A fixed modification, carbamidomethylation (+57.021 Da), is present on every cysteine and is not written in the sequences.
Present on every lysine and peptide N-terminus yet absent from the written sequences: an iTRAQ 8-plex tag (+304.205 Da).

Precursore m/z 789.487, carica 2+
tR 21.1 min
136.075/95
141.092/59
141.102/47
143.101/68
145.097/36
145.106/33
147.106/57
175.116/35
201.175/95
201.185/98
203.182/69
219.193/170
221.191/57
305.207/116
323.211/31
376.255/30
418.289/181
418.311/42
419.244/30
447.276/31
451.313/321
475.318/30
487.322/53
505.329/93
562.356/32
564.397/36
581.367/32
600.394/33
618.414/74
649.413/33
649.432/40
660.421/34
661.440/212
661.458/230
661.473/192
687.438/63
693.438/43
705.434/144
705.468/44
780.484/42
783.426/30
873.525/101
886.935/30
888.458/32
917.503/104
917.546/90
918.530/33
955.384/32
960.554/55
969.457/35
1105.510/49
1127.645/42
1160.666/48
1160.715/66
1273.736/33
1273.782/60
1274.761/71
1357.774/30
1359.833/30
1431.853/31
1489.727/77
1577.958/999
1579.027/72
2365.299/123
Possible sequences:
1) LSLSPDPIK	99%
Elemental formula: C58[13C]14H124N16[15N]2O20
Backbone bonds with an ion: 7 of 8
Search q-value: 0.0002
Neutral mass: 1576.959 Da
Matched peaks: cleaved tag at 305.207 | b1 at 418.289 | y1 at 451.313 | b2-H2O at 487.322 | b2 at 505.329 | y2 at 564.397 | b3-H2O at 600.394 | b3 at 618.414 | y3 at 661.458 | b4-H2O at 687.438 | b4 at 705.434 | prec-H2O^2 at 780.484 | y5 at 873.525 | b6 at 917.503 | y6 at 960.554 | b8 at 1127.645 | y8 at 1160.666 | prec at 1577.958

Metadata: Sample source (organism): Arachis hypogaea. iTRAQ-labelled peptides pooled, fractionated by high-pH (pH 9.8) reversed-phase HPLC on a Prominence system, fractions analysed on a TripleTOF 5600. The enzyme used for digestion was trypsin. Run on TripleTOF 5600.